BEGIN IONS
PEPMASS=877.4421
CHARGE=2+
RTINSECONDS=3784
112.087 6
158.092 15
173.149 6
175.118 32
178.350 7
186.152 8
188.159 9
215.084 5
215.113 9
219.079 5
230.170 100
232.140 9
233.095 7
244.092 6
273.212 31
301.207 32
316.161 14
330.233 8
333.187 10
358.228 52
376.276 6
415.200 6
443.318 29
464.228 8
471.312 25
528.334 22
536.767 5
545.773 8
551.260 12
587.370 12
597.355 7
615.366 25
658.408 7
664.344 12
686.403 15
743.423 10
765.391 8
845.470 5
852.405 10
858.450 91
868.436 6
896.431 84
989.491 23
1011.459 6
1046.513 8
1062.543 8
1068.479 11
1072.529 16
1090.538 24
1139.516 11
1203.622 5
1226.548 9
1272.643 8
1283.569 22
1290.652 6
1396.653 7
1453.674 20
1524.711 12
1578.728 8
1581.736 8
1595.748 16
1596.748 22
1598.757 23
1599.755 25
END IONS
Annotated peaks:
y1 +R 175.118
y2 +G 232.140
y3 +T 333.187
y4 +M 464.228
y5 +S 551.260
y6 +L 664.344
y7 +T 765.391
y8 +M 896.431
y9 +D 1011.459
y10 +G 1068.479
y11 +A 1139.516
y12 +S 1226.548
y13 +G 1283.569
y14 +L 1396.653
y15 +G 1453.674
b1 +(tmt)-A 301.207
b2 +G 358.228
b3 +L 471.312
b4 +G 528.334
b5 +S 615.366
b6 +A 686.403
b7 +G 743.423
b8 +D 858.450
b9 +M 989.491
b10 +T 1090.538
b11 +L 1203.622
b12 +S 1290.652
y1-NH3 158.092
y2-NH3 215.113
y3-NH3 316.161
b5-H2O 597.355
b10-H2O 1072.529
b12-H2O 1272.643
a1 273.212
a2 330.233
a3 443.318
a5 587.370
a6 658.408
a10 1062.543
prec-H2O^2 868.436
MT-H2O internal 215.084
SM internal 219.079
MT internal 233.095
AGD internal 244.092
immonium R-NH3 112.087
intact tag 230.170
Shortlist:
- (tmt)-AGLGSAGDMTLSMTGR (99%)
Modified residues: a TMT 6/10/11-plex tag on the N-terminus | Formula: C68[13C]4H125N20[15N]O25S2 | Intensity explained: 82% | Bonds covered: 15 of 15 | Order not fixed by the main ion series: none

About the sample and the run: The study's record names Homo sapiens and Mus musculus. Sample conditions: material: patient-derived xenograft tumor; clinical group: ER-positive breast cancer; fraction: 04. The peptides result from digestion with trypsin. The mass spectrometer used was LTQ Orbitrap, with HCD as the fragmentation method.